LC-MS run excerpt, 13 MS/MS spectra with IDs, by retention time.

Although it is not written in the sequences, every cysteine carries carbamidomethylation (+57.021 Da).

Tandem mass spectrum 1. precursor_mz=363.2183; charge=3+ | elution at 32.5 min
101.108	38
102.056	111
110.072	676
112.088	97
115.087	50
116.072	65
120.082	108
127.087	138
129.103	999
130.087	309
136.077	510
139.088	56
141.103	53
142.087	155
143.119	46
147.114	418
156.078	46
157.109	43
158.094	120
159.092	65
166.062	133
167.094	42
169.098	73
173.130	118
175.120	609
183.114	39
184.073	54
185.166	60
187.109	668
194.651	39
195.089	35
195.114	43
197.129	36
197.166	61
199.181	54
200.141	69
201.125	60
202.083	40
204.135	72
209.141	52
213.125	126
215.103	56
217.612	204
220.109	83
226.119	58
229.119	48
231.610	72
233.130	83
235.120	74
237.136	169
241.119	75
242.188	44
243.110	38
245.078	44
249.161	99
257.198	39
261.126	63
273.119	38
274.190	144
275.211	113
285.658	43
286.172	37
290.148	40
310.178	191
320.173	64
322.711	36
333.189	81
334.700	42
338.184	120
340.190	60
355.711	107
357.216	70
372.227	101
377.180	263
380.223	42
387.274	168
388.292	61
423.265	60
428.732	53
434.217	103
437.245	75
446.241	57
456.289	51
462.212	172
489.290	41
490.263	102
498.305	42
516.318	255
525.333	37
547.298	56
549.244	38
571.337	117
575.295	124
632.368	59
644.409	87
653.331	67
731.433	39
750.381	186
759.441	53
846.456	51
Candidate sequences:
1. KLDVDEIKK (90%)
Modified residues: none
Monoisotopic mass: 1086.6285 Da
Explained intensity: 22%
Protein: Proteasome subunit alpha type (PRE6, A0A1D8PSS4)
Neutral mass: 1086.633 Da
Peaks accounted for: y_1-18 129.103; y_1 147.114; y_1-17 130.087; y_2 275.211; E immonium 102.056; b_3 357.216; y_3 388.292; b_3-17 340.190; y_5 632.368; y_7 846.456; b_4 456.289; b_2 242.188; y_6 731.433; y_2-18 257.198; y_3^2 194.651; a_1 101.108
Likely also present: TVHPYLSDR [z=3] - y_1 175.120; b_2 201.125; y_2 290.148; b_3 338.184; y_3 377.180; y_4 490.263; y_5 653.331; y_6 750.381

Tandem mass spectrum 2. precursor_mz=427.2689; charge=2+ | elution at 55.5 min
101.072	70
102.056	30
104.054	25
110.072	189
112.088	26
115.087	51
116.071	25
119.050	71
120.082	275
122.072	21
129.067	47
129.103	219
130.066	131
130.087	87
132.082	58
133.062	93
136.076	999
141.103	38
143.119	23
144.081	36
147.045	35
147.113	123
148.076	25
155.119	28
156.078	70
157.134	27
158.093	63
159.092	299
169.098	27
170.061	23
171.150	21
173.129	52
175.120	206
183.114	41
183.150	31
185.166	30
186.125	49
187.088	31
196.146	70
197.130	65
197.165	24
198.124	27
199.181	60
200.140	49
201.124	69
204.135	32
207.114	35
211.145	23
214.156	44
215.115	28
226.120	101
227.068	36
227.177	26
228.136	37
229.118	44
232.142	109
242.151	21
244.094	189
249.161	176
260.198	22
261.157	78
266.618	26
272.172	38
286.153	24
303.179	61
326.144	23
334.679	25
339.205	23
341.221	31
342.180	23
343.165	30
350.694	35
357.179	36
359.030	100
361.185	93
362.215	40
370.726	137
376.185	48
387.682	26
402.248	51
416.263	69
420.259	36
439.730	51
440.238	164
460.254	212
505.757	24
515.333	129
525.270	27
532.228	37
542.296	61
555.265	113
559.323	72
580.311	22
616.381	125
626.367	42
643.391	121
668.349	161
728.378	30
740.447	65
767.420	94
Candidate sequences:
1. IPQLINR (90%)
Modified residues: none
Monoisotopic mass: 852.5181 Da
Explained intensity: 14%
Protein: 3-hydroxyisobutyryl-CoA hydrolase (EHD3, Q5AI24)
Neutral mass: 852.523 Da
Peaks accounted for: y_1 175.120; y_6^2 370.726; y_4 515.333; y_5 643.391; Q immonium 101.072; y_6 740.447; y_1-17 158.093; y_3 402.248; y_5-17 626.367; y_6-17^2 362.215; a_2 183.150; R-17 immonium 112.088; b_2 211.145; b_3 339.205

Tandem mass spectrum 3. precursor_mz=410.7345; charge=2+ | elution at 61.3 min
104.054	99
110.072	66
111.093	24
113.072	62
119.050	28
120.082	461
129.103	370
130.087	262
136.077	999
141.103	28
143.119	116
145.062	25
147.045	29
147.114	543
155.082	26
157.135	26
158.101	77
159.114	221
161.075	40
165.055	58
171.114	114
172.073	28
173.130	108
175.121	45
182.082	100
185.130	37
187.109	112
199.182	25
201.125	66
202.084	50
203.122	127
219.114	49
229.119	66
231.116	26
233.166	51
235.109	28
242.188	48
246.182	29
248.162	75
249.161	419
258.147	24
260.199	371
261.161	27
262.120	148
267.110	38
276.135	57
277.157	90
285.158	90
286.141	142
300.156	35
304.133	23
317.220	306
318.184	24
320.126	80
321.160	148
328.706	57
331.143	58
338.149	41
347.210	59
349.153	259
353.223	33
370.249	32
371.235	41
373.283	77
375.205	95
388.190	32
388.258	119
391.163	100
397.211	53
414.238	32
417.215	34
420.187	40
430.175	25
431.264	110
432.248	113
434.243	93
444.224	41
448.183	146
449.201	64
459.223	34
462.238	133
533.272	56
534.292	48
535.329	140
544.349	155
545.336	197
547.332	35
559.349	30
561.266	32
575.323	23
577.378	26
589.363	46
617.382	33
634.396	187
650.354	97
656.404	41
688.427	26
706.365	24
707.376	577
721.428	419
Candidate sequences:
1. IGDFAGIK (99%)
Modified residues: none
Monoisotopic mass: 819.4491 Da
Explained intensity: 38%
Neutral mass: 819.454 Da
Peaks accounted for: y_7 707.376; y_1 147.114; F immonium 120.082; y_2 260.199; y_1-18 129.103; y_3 317.220; y_1-17 130.087; b_3 286.141; y_5 535.329; y_4 388.258; a_2 143.119; b_2 171.114; int(GDFA) 391.163; y_6 650.354; int(GDF) 320.126; int(FAG) 276.135; a_6 533.272; y_2-18 242.188; y_4-17 371.235; b_6 561.266; y_4-18 370.249; a_3 258.147
Likely also present: VSGGFILK [z=2] - b_2 187.109; y_3 373.283; y_5 577.378; y_6 634.396; y_7 721.428

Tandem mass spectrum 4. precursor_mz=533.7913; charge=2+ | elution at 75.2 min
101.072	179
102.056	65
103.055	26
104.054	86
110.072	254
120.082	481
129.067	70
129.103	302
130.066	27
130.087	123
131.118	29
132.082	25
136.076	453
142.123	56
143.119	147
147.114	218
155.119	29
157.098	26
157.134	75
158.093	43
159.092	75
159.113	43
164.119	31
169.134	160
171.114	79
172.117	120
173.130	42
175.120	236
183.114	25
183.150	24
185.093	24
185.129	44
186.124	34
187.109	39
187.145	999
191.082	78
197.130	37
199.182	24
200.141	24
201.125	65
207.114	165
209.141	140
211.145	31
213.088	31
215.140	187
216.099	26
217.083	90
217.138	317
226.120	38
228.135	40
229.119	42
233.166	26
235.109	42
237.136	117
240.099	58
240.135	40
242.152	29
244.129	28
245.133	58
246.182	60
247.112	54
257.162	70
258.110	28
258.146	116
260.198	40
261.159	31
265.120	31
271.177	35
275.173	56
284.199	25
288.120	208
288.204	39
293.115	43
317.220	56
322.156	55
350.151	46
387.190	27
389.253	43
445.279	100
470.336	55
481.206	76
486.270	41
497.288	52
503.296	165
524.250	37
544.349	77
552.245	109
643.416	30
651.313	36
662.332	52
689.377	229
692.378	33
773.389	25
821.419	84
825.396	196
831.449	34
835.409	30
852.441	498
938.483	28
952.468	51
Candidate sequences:
1. TIYWNTIR (99%)
Modified residues: none
Monoisotopic mass: 1065.5607 Da
Explained intensity: 33%
Neutral mass: 1065.568 Da
Peaks accounted for: a_2 187.145; y_6 852.441; Y immonium 136.076; y_1 175.120; y_5 689.377; b_2 215.140; y_4 503.296; W immonium 159.092; y_1-17 158.093; y_3 389.253; y_4-17 486.270; y_2 288.204; b_2-18 197.130; y_2-17 271.177; y_6-17 835.409

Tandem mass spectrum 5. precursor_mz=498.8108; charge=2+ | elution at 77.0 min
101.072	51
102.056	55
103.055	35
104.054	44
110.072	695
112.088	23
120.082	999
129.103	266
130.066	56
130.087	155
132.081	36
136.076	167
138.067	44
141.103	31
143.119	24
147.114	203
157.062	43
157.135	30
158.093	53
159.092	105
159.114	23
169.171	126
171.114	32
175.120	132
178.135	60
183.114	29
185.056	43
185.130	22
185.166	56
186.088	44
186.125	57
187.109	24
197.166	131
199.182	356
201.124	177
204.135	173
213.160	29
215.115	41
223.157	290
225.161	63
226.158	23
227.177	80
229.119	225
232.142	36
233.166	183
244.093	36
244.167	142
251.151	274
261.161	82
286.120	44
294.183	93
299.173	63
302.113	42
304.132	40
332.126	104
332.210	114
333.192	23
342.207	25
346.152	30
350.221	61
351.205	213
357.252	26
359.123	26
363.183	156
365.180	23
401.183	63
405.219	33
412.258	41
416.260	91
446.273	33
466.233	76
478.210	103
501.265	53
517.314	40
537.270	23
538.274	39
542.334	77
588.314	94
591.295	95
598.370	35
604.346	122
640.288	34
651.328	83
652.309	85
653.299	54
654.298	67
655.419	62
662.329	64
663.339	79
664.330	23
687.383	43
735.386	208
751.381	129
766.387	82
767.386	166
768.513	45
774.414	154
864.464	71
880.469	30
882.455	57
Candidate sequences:
1. VELIGQLPK (90%)
Modified residues: none
Monoisotopic mass: 995.6015 Da
Explained intensity: 16%
Protein: Homoaconitase, mitochondrial (LYS4, Q5A644)
Neutral mass: 995.607 Da
Peaks accounted for: y_1-18 129.103; b_2 229.119; y_1 147.114; a_2 201.124; y_1-17 130.087; y_2 244.167; y_5 542.334; y_6 655.419; E immonium 102.056; Q immonium 101.072; y_7 768.513; y_3 357.252; b_3 342.207; y_2-18 226.158

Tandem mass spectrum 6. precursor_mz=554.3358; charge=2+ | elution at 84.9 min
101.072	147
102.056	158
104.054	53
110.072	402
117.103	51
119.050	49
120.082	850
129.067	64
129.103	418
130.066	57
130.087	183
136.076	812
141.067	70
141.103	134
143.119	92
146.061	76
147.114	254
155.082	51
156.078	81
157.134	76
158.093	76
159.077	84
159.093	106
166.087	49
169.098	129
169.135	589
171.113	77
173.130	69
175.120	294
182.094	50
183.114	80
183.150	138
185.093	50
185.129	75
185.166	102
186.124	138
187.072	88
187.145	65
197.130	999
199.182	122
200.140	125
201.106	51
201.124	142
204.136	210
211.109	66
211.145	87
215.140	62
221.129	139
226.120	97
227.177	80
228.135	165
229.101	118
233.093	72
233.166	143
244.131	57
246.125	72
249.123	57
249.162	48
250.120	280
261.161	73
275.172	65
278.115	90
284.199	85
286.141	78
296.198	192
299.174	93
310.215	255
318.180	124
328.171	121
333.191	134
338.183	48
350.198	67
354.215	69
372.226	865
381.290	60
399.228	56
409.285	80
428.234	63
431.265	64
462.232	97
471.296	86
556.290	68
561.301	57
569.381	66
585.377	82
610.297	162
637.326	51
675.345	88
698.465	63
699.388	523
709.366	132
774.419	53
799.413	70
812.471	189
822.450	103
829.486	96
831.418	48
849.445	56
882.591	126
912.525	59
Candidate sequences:
1. VPVLPMVPAGK (99%)
Modified residues: none
Monoisotopic mass: 1106.6522 Da
Explained intensity: 38%
Protein: Acetolactate synthase (ILV2, A0A1D8PJF9)
Neutral mass: 1106.657 Da
Peaks accounted for: b_2 197.130; y_4 372.226; a_2 169.135; y_7 699.388; y_1-18 129.103; int(PVL) 310.215; y_1 147.114; y_2 204.136; b_3 296.198; y_8 812.471; y_1-17 130.087; y_2-18 186.124; int(PMV) 328.171; int(PAG) 226.120; y_5 471.296; b_4 409.285; y_4-18 354.215; y_7^2 350.198; y_3 275.172; a_4 381.290; M immonium 104.054

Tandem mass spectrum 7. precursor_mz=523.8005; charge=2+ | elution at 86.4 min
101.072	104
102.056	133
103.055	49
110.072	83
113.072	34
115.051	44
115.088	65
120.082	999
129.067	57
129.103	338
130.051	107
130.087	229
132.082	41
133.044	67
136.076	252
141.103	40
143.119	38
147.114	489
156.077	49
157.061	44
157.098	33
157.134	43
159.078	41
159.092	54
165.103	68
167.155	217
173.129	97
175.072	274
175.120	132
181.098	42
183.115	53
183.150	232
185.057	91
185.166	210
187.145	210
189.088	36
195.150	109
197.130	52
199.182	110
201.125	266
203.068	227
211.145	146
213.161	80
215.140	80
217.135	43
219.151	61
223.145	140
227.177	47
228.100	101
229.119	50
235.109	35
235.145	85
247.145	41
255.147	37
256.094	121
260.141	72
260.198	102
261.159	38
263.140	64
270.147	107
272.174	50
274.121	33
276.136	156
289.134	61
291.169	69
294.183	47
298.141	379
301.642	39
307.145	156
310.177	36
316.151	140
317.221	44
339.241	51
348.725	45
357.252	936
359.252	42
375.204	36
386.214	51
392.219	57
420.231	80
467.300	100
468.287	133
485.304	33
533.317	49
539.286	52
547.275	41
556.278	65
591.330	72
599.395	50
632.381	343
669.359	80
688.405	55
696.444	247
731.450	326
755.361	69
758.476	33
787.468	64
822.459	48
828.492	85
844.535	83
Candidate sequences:
1. DSLVFQPIK (99%)
Modified residues: none
Monoisotopic mass: 1045.5808 Da
Explained intensity: 57%
Protein: Probable NADPH dehydrogenase (CAALFM_C601420CA, Q5A4J9)
Neutral mass: 1045.586 Da
Peaks accounted for: F immonium 120.082; y_3 357.252; y_1 147.114; b_3-18 298.141; y_5 632.381; y_1-18 129.103; y_6 731.450; a_2 175.072; int(SL) 201.125; int(PI-28) 183.150; y_1-17 130.087; b_2 203.068; int(LV-28) 185.166; int(FQ) 276.136; int(PI) 211.145; b_3 316.151; y_4-17 468.287; Q immonium 101.072; y_2 260.198; y_4-18 467.300; int(SL-28) 173.129; b_2-18 185.057; y_7 844.535; int(LV) 213.161; int(VF-28) 219.151; int(SL-18) 183.115; y_3-18 339.241; int(VF) 247.145; int(VFQ) 375.204

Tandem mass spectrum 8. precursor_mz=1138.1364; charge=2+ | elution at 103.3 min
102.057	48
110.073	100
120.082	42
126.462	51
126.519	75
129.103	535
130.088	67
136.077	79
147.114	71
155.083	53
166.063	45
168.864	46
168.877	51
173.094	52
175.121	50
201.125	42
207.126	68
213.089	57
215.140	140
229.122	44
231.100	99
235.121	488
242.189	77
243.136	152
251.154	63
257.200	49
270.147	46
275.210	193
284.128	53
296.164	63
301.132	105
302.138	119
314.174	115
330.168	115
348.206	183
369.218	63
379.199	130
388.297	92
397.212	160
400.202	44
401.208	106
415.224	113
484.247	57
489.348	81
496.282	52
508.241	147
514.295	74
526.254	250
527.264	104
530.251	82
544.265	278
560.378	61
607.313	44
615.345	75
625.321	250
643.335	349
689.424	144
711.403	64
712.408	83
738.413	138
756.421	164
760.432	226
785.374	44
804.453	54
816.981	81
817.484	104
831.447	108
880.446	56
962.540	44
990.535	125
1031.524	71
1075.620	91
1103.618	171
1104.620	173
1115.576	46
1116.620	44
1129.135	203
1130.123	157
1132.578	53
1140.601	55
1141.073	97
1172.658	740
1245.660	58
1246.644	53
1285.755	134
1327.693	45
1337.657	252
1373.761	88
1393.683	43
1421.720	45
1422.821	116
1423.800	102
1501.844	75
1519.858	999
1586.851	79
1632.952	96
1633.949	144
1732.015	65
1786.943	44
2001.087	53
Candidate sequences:
1. ELATEVLPHLPTAVDEATLKK (99%)
Modified residues: none
Monoisotopic mass: 2274.2471 Da
Explained intensity: 77%
Protein: 2-oxoglutarate dehydrogenase, mitochondrial (KGD1, A0A1D8PJ26)
Neutral mass: 2274.258 Da
Peaks accounted for: y_14 1519.858; y_11 1172.658; y_1-18 129.103; int(PH) 235.121; b_6 643.335; b_5 544.265; b_5-18 526.254; b_6-18 625.321; y_14^2 760.432; parent-18^2 1129.135; y_2 275.210; int(LPH) 348.206; b_10 13C 1104.620; b_10 1103.618; b_7 756.421; b_4-18 397.212; b_2 243.136; y_6 689.424; y_15 13C 1633.949; a_2 215.140; b_7-18 738.413; y_12 1285.755; b_9 990.535; int(ATE) 302.138; y_13 1422.821; b_3 314.174; int(TEV) 330.168; b_4 415.224; int(ATEV) 401.208; y_15^2 13C 817.484; H immonium 110.073; int(TE) 231.100; y_15 1632.952; y_3 388.297; y_10 1075.620; y_15^2 816.981; y_4 489.348; b_15 1586.851; int(LK) 242.189; a_6 615.345; y_14-18 1501.844; y_1 147.114; int(PH-28) 207.126; y_1-17 130.088; y_16 1732.015; int(PTAV) 369.218; b_3-18 296.164; int(HL) 251.154; y_5 560.378; int(PTAVD) 484.247; int(TE-18) 213.089; y_7 804.453; int(ATE-18) 284.128; int(AT-18) 155.083; b_19 2001.087; int(AT) 173.094; y_2-18 257.200; a_1 102.057; int(PTA) 270.147; a_9 962.540; b_17 1786.943; int(EV) 229.122; int(EV-28) 201.125

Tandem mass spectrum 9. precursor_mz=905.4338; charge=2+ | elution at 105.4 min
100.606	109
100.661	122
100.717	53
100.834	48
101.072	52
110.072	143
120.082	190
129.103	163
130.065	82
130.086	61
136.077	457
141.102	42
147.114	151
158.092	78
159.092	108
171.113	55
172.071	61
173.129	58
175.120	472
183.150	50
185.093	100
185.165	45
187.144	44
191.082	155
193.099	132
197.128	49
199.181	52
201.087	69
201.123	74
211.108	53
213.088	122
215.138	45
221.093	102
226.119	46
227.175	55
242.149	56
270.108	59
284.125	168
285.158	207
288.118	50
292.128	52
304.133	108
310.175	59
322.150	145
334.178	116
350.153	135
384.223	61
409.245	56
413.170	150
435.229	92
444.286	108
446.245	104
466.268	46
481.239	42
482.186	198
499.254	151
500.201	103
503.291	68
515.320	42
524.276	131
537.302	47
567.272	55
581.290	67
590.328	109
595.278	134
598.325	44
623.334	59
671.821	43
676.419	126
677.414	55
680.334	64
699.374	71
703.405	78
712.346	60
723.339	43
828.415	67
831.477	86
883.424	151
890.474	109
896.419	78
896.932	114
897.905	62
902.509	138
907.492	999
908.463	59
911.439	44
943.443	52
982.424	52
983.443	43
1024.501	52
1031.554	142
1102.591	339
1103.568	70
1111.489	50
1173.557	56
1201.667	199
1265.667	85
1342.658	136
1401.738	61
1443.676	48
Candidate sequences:
1. YWTPYRDEYFTLR (95%)
Modified residues: none
Monoisotopic mass: 1808.8522 Da
Explained intensity: 22%
Protein: NADH dehydrogenase [ubiquinone] 1 alpha subcomplex subunit 1 (CAALFM_C205760CA, Q59T30)
Neutral mass: 1808.853 Da
Peaks accounted for: y_1 175.120; Y immonium 136.077; F immonium 120.082; a_2 322.150; y_10-17 1342.658; b_2 350.153; parent-17^2 896.932; W immonium 159.092; parent-18^2 896.419; y_1-17 158.092; y_5 699.374; y_6 828.415; y_10^2 680.334; y_7 943.443; b_7 982.424; b_8 1111.489; y_11-17 1443.676; y_10-17^2 671.821

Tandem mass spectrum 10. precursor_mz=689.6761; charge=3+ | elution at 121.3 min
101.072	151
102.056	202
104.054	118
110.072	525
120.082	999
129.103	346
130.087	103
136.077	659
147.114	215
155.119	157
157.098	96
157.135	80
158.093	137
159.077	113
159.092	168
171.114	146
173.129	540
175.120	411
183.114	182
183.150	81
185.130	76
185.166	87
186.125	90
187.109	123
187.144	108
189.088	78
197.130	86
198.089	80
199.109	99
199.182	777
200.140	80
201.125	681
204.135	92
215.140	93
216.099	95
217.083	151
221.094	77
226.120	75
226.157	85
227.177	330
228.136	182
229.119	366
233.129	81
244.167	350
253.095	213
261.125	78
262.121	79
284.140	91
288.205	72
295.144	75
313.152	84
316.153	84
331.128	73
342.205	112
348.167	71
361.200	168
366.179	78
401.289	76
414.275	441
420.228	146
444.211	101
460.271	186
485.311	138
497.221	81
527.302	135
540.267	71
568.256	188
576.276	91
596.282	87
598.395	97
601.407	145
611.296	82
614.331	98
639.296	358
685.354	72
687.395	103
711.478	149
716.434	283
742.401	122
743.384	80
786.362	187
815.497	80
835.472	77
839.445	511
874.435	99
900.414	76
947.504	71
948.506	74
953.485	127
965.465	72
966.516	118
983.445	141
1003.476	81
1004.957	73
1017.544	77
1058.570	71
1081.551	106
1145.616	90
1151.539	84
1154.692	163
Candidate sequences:
1. HDLMAAFGGTLNPGASPWPK (99%)
Modified residues: none
Monoisotopic mass: 2066.0044 Da
Explained intensity: 36%
Protein: Ato2p (ATO2, A0A1D8PJ42)
Neutral mass: 2066.006 Da
Peaks accounted for: F immonium 120.082; H immonium 110.072; y_8 839.445; b_6 639.296; y_2 244.167; y_1-18 129.103; y_1 147.114; b_2 253.095; b_5 568.256; b_7 786.362; W immonium 159.092; y_8^2 420.228; b_10-18 983.445; y_4 527.302; y_9 953.485; y_7 742.401; M immonium 104.054; y_1-17 130.087; y_5 614.331; int(GGT) 216.099; int(PGASPW) 596.282; y_2-18 226.157; int(PGAS) 313.152; a_6 611.296; b_4 497.221; int(GGT-18) 198.089; int(FGG) 262.121; b_3 366.179; b_9 900.414; int(PGA) 226.120; a_5 540.267; b_3-18 348.167

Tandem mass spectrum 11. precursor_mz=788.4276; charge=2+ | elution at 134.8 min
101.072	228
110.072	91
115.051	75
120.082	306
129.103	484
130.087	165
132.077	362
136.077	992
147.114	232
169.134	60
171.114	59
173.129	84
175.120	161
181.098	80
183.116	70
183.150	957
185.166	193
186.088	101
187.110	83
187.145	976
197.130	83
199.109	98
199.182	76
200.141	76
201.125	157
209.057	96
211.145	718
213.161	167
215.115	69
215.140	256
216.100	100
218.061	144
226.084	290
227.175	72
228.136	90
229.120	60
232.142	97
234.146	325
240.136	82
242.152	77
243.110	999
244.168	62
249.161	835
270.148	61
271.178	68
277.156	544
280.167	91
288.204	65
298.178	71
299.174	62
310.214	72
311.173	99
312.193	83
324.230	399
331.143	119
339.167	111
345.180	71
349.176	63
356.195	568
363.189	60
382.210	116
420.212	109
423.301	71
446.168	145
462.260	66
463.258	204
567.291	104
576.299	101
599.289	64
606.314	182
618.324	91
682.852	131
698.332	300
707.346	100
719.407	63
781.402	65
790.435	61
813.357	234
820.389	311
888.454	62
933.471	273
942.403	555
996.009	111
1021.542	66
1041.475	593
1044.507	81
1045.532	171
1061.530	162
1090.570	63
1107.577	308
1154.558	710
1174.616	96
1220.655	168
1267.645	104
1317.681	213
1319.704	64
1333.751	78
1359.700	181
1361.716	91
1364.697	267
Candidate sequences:
1. NQLISSLLMNVESK (99%)
Modified residues: none
Monoisotopic mass: 1574.8338 Da
Explained intensity: 22%
Protein: Alpha-MPP (MAS2, A0A1D8PN84)
Neutral mass: 1574.841 Da
Peaks accounted for: b_2 243.110; b_3 356.195; y_1-18 129.103; y_2 234.146; y_10 1107.577; b_2-17 226.084; y_1 147.114; Q immonium 101.072; y_11 1220.655; y_1-17 130.087; b_3-17 339.167; y_5 576.299; y_6 707.346; y_12 1333.751; y_3-18 345.180; a_2 215.115; y_4 462.260; y_3 363.189
Likely also present: TIGGALQISDNSELR [z=2] - y_1 175.120; b_2 215.140; y_2 288.204; y_5 618.324; y_7 820.389; y_8 933.471; y_9 1061.530; y_10 1174.616; y_13 1359.700

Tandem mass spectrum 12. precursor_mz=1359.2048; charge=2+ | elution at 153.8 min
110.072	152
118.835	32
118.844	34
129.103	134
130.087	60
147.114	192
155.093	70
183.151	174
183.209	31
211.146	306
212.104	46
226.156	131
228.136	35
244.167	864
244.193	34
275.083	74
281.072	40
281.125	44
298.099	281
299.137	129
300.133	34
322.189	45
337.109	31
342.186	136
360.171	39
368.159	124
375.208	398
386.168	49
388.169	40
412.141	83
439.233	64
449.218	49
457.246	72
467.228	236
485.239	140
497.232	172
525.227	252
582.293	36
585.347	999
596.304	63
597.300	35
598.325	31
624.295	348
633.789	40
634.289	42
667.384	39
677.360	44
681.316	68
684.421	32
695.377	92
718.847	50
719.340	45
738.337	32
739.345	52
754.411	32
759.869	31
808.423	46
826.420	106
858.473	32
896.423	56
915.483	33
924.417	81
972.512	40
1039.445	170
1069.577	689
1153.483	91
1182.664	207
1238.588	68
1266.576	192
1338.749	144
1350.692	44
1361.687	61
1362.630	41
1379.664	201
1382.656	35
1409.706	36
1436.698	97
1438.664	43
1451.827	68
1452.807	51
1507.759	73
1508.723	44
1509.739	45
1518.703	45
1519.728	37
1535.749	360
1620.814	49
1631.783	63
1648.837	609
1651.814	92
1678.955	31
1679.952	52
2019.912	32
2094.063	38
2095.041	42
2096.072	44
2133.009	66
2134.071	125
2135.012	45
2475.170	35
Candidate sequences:
1. HCGGIVGGWDNLLGVIPGGSSVPIMPK (99%)
Modified residues: only the fixed ones
Monoisotopic mass: 2716.3829 Da
Explained intensity: 78%
Protein: NADH dehydrogenase [ubiquinone] flavoprotein 1, mitochondrial (NDH51, Q59TD5)
Neutral mass: 2716.395 Da
Peaks accounted for: y_5 585.347; y_2 244.167; y_11 1069.577; b_16 1648.837; y_3 375.208; b_15 1535.749; b_6 624.295; int(IP) 211.146; b_2 298.099; b_5 525.227; y_12 1182.664; b_13 1379.664; y_1 147.114; b_12 1266.576; int(IP-28) 183.151; a_5 497.232; b_10 1039.445; H immonium 110.072; y_14 1338.749; int(PGGSSV) 485.239; int(PIM) 342.186; y_1-18 129.103; y_2-18 226.156; int(PGGS) 299.137; b_14 1436.698; b_11 1153.483; b_4 412.141; b_9 924.417; int(CGG) 275.083; a_15 1507.759; a_12 1238.588; y_15 1451.827; b_7 681.316; a_6 596.304; y_1-17 130.087; a_9 896.423; y_17 13C 1679.952; b_14^2 718.847; int(PGGSS) 386.168; int(PGG) 212.104; parent-17^2 1350.692; b_13-17 1362.630; y_10 972.512; int(CGGI) 388.169; y_6-17 667.384; int(NL) 228.136; b_8 738.337; y_7-17 754.411; y_8 858.473; y_6 684.421; b_15-17^2 759.869; y_17 1678.955; b_3-18 337.109

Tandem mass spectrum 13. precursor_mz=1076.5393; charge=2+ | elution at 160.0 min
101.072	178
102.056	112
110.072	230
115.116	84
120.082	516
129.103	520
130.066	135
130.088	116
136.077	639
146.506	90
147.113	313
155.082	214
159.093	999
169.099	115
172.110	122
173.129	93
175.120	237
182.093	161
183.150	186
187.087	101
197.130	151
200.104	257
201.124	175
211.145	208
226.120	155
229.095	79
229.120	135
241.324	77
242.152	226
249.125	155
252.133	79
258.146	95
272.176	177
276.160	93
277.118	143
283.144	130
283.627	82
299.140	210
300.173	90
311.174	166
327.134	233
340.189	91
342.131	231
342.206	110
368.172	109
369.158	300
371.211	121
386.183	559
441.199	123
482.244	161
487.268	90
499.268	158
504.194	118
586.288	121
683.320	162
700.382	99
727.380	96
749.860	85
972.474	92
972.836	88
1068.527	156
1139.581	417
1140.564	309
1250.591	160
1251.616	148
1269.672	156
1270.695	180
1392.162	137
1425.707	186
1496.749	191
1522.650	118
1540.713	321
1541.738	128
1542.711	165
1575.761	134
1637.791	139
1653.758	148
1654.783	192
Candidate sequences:
1. QAWLIDSAQPDEVLEYFK (90%)
Modified residues: none
Monoisotopic mass: 2151.0524 Da
Explained intensity: 54%
Protein: hydroxyacylglutathione hydrolase (GLO2, A0A1D8PID4)
Neutral mass: 2151.064 Da
Peaks accounted for: W immonium 159.093; Y immonium 136.077; b_3 386.183; y_1-18 129.103; F immonium 120.082; y_9 1139.581; y_13 1540.713; y_1 147.113; b_3-17 369.158; b_2 200.104; int(PDE) 342.131; y_12 1425.707; a_1 101.072; int(WL-28) 272.176; int(ID-28) 201.124; b_2-18 182.093; b_4-17 482.244; y_10-17 1250.591; b_4 499.268; int(QP) 226.120; int(ID) 229.120; int(PDEV) 441.199; a_2 172.110; int(AWL) 371.211; y_4 586.288; y_1-17 130.088; E immonium 102.056; int(LID) 342.206; b_3-18 368.172; b_6 727.380; int(WL) 300.173

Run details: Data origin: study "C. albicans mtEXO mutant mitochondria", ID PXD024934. Material from Candida albicans was analysed. The study examines how loss of the main mitochondrial RNA-degrading complex (mtEXO) changes the mitochondrial proteome of Candida albicans. Proteins from mitochondria isolated from mutant and control strains were compared by LC-MS/MS. Sample conditions: material: isolated mitochondria; extract: FASP trypsin digest. Digest: trypsin. Instrument: LTQ Orbitrap Elite, HCD.